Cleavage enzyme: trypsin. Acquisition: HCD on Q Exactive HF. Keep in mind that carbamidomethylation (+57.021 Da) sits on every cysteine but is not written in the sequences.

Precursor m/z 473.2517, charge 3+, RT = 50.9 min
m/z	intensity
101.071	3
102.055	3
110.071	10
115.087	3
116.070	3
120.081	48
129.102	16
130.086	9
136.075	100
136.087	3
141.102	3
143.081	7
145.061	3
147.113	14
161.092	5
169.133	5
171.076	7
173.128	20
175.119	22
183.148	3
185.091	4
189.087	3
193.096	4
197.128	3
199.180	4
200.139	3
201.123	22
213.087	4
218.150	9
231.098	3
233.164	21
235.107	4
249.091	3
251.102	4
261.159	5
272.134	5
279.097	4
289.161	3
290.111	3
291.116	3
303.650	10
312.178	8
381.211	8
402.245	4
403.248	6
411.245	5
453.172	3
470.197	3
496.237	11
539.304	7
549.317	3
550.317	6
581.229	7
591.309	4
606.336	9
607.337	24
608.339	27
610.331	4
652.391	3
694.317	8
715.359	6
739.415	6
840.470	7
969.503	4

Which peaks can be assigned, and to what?
175.119 y1 +R
312.178 y2 +H
411.245 y3 +V
539.304 y4 +Q
652.391 y5 +L
739.415 y6 +S
840.470 y7 +T
969.503 y8 +E
261.159 b2 +LF
233.164 a2
101.071 Imm-Q
102.055 Imm-E
110.071 Imm-H
120.081 Imm-F

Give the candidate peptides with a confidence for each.
LFSTETSLQVHR
Confidence: very strong, 99%

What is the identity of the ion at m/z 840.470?
The signal at m/z 840.470 is annotated y7: the last 7 residues (TSLQVHR), charge 1+.

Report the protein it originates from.
Zinc finger protein 574 (ZNF574, Q6ZN55, Homo sapiens), residues 746 to 757.